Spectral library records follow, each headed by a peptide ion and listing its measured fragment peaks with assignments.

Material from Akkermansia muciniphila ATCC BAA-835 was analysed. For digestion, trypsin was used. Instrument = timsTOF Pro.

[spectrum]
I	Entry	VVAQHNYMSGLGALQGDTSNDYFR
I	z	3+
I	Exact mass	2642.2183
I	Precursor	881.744
#m/z  RA  Annotation
2643.217  1000  precursor
1328.636  803  b13
1441.721  569  b14
1569.779  567  b15
1202.502  464  y10
2625.203  440
1257.598  383  b12
1074.445  382  y9
1315.589  227  y11
1626.798  204  b16
1442.645  165
801.349  129  y6
1200.577  127
714.316  117  y5
1741.831  116  b17
1458.745  106
1842.878  93  b18
902.397  89  y7
1017.426  83  y8
1300.640  83  a13
943.438  81  b8
1700.778  63  y16
600.793  61  b11^2+
1185.486  58  y10-NH3
2608.198  54
1184.491  48  y10-H2O
1423.712  47  b14-H2O
1613.749  47  y15
1551.768  47  b15-H2O
1200.584  47  b11
1229.567  46
1556.732  44  y14
322.186  42  y2
693.813  41  y12^2+
1413.726  41  a14
1172.587  40  a11
1184.476  39
812.403  36  b7
1311.617  34  b13-NH3
2158.981  33  b21
1541.787  33  a15
600.272  32  y4
2322.037  31  b22
1069.486  31  b10-H2O
655.815  29  b13-H2O^2+
2175.980  29
485.250  28  y3
544.753  28  b10^2+ isotope
1597.784  25
1056.437  25  y9-H2O
544.249  25  b10^2+
579.767  25
1929.912  25  b19
850.893  24  y16^2+
592.748  24  y10-H2O^2+
649.787  24  y11-NH3^2+
627.340  24
1030.469  23  b9
1197.597  21
713.811  20  y13-NH3^2+
1240.579  20  b12-NH3
1845.888  20
1370.609  19
586.295  18
ID confidence: 99%